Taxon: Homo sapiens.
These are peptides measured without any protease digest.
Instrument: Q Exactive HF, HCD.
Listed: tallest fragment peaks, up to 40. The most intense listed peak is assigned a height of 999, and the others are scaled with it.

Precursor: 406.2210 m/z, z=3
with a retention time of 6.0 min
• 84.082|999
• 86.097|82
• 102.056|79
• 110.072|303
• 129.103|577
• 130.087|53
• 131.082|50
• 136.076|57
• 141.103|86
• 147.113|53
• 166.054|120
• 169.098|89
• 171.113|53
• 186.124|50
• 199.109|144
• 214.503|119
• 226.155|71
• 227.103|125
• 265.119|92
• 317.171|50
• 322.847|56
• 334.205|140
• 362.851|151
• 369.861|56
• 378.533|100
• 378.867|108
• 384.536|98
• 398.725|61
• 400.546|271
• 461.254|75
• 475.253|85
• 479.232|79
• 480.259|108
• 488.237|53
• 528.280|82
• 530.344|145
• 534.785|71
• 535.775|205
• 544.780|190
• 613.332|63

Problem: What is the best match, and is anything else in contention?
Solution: KEYEHNKRL
Assignment confidence: very high

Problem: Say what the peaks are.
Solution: 84.082 is Imm-K-NH3, 86.097 is Imm-L/I, 102.056 is Imm-E, 110.072 is Imm-H, 136.076 is Imm-Y, 334.205 is y5++, 398.725 is y6++, 400.546 is precursor-NH3+++, 480.259 is y7++, 530.344 is y4, 535.775 is y8-H2O++, 544.780 is y8++

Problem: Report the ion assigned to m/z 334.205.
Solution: What appears at m/z 334.205 is y5++, namely the last 5 residues (HNKRL), charge 2+.

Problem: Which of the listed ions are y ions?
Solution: y4, y5, y6, y7 and y8.

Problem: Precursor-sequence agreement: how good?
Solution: A theoretical m/z of 406.2193 puts the error at +4.2 ppm.

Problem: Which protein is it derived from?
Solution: Centrosomal protein of 95 kDa (CEP95, Q96GE4), residues 631 to 639.